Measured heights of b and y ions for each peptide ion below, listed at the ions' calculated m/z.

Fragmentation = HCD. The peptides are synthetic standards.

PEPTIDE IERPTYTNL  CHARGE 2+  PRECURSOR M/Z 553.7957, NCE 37
132.102	48 y1
243.134	21 b2
246.145	27 y2
299.171	9 b5(2+)
399.235	100 b3
496.288	4 b4
597.336	98 b5
760.399	83 b6
861.446	48 b7
864.457	17 y7
975.489	64 b8
993.500	21 y8

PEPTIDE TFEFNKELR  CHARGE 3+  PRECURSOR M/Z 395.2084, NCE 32
175.119	47 y1
249.123	100 b2
273.174	6 y4(2+)
288.203	87 y2
330.195	21 y5(2+)
378.166	3 b3
403.730	29 y6(2+)
417.246	63 y3
468.251	21 y7(2+)
541.785	17 y8(2+)
545.341	52 y4
659.383	73 y5
806.452	53 y6
935.495	10 y7

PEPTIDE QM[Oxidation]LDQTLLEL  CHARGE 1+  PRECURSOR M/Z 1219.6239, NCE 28
276.101	35 b2
389.185	33 b3
504.212	71 b4
632.271	45 b5
716.419	15 y6
733.319	61 b6
831.446	23 y7
846.403	100 b7
959.487	74 b8
1088.529	64 b9

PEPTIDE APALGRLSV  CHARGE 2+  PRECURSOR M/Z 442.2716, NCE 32
118.086	2 y1
169.097	38 b2
205.118	2 y2
240.134	11 b3
283.674	1 b6(2+)
318.202	1 y3
322.708	1 y6(2+)
353.218	1 b4
406.753	50 y8(2+)
474.303	1 y4
531.325	38 y5
566.341	1 b6
644.409	62 y6
679.425	1 b7
715.446	100 y7
766.457	1 b8
812.499	12 y8

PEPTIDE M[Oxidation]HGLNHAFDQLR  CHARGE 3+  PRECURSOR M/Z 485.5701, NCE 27
175.119	10 y1
285.102	18 b2
285.129	1 b5(2+)
288.203	3 y2
342.123	3 b3
353.658	60 b6(2+)
389.177	29 b7(2+)
416.262	23 y3
443.730	13 y7(2+)
462.711	4 b8(2+)
500.752	6 y8(2+)
520.224	6 b9(2+)
531.289	30 y4
557.294	4 y9(2+)
569.250	20 b5
584.254	4 b10(2+)
585.804	68 y10(2+)
654.334	25 y11(2+)
678.357	100 y5
706.309	4 b6
749.394	52 y6
777.346	1 b7
886.453	3 y7
1000.496	1 y8

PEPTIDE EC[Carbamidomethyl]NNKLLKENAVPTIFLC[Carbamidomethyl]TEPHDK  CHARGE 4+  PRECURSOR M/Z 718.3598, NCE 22
147.113	13 y1
248.629	5 y4(2+)
262.140	13 y2
290.081	8 b2
363.674	10 y6(2+)
399.199	5 y3
443.690	36 y7(2+)
496.251	69 y4
500.232	41 y8(2+)
537.943	7 b14(3+)
565.287	9 b9(2+)
573.766	44 y9(2+)
575.638	13 b15(3+)
622.309	5 b10(2+)
624.661	32 b16(3+)
630.308	8 y10(2+)
657.827	9 b11(2+)
662.356	29 b17(3+)
667.003	8 y17(3+)
707.361	77 b12(2+)
726.342	61 y6
729.358	58 y12(2+)
759.345	5 b6
778.893	12 y13(2+)
792.396	4 b20(3+)
806.412	45 b14(2+)
814.411	6 y14(2+)
862.954	100 b15(2+)
870.433	8 b22(3+)
871.433	27 y15(2+)
872.429	21 b7
886.372	96 y7
935.954	7 y16(2+)
936.488	76 b16(2+)
993.030	23 b17(2+)
999.456	36 y8
1146.525	21 y9

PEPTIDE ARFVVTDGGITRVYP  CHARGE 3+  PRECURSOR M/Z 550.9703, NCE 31
116.071	100 y1
228.146	2 b2
279.134	11 y2
337.703	4 b6(2+)
375.214	3 b3
423.727	2 b8(2+)
452.238	1 b9(2+)
474.282	20 b4
534.303	4 y4
573.351	23 b5
635.351	42 y5
637.354	41 b12(2+)
638.848	2 y12(2+)
674.398	7 b6
686.888	28 b13(2+)
748.435	10 y6
789.425	16 b7
790.433	7 y14(2+)
805.457	8 y7
846.447	4 b8
862.478	14 y8
903.468	19 b9
977.505	6 y9
1016.552	1 b10
1078.553	2 y10

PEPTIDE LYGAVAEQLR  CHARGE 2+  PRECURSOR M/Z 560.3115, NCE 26
175.119	2 y1
277.155	20 b2
288.203	2 y2
334.176	15 b3
358.208	1 y6(2+)
393.727	1 y7(2+)
405.213	10 b4
416.262	4 y3
422.238	1 y8(2+)
503.769	6 y9(2+)
504.282	7 b5
545.304	10 y4
575.319	1 b6
616.341	41 y5
704.361	1 b7
715.410	31 y6
786.447	9 y7
832.420	1 b8
843.468	100 y8
1006.532	10 y9

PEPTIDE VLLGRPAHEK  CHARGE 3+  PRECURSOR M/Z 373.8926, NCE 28
147.113	11 y1
213.160	14 b2
276.155	11 y2
326.244	1 b3
369.206	1 y6(2+)
397.717	16 y7(2+)
413.214	3 y3
454.259	100 y8(2+)
484.251	1 y4
510.801	46 y9(2+)
581.304	5 y5
707.456	1 b7
737.405	1 y6
794.427	8 y7
907.511	2 y8

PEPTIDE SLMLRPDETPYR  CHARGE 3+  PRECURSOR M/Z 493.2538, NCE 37
175.119	30 y1
201.123	17 b2
218.121	1 y3(2+)
338.182	2 y2
435.235	12 y3
439.206	4 y7(2+)
517.257	6 y8(2+)
536.283	12 y4
573.799	30 y9(2+)
639.319	100 y10(2+)
665.325	20 y5
695.861	4 y11(2+)
780.352	4 y6
813.429	1 b7
877.405	33 y7

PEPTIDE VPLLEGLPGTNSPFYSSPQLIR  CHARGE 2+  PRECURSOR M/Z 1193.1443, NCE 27
175.119	5 y1
197.128	3 b2
310.213	6 b3
423.297	6 b4
552.339	10 b5
609.361	19 b6
626.398	7 y5
713.430	3 y6
722.445	54 b7
800.462	7 y7
832.426	33 y15(2+)
888.968	3 y16(2+)
917.478	4 y17(2+)
963.526	4 y8
982.000	2 y18(2+)
1038.542	3 y19(2+)
1091.609	2 b11
1143.610	5 y21(2+)
1178.642	3 b12
1207.647	13 y10
1294.679	6 y11
1408.722	7 y12
1509.770	3 y13
1566.791	6 y14
1663.844	100 y15
1672.858	1 b16
1776.928	2 y16
1833.949	9 y17
1962.992	4 y18

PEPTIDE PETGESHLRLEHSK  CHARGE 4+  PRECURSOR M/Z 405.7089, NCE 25
147.113	25 y1
227.103	39 b2
234.145	18 y2
328.150	18 b3
340.530	34 y8(3+)
369.540	100 y9(3+)
385.172	15 b4
431.562	22 y11(3+)
441.761	56 y7(2+)
462.897	29 b12(3+)
465.244	99 y12(3+)
491.908	34 b13(3+)
500.246	11 y4
508.258	17 y13(3+)
510.291	40 y8(2+)
514.214	30 b5
553.807	55 y9(2+)
618.328	19 y10(2+)
625.312	26 b11(2+)
646.839	93 y11(2+)
697.363	17 y12(2+)

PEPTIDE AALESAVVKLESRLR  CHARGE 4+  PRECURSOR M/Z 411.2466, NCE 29
143.081	19 b2
175.119	5 y1
256.166	1 b3
266.172	15 y4(2+)
288.203	1 y2
330.693	1 y5(2+)
334.214	1 y8(3+)
367.236	4 y9(3+)
385.208	1 b4
387.235	4 y6(2+)
390.915	5 y10(3+)
419.926	17 y11(3+)
451.283	16 y7(2+)
462.940	12 y12(3+)
500.635	15 y13(3+)
500.817	29 y8(2+)
524.314	3 y14(3+)
531.336	2 y4
543.277	1 b6
550.351	20 y9(2+)
585.870	21 y10(2+)
629.385	100 y11(2+)
660.379	1 y5
693.907	55 y12(2+)
750.449	1 y13(2+)
773.463	1 y6
901.558	1 y7
1000.626	1 y8

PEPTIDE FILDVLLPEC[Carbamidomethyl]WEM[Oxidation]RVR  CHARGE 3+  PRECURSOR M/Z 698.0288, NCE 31
175.119	5 y1
261.160	31 b2
374.244	2 b3
489.271	6 b4
526.742	3 y7(2+)
577.324	2 y4
588.339	2 b5
639.790	21 y9(2+)
696.332	21 y10(2+)
752.874	34 y11(2+)
802.408	35 y12(2+)
859.921	44 y13(2+)
916.463	100 y14(2+)
973.005	3 y15(2+)
1278.572	1 y9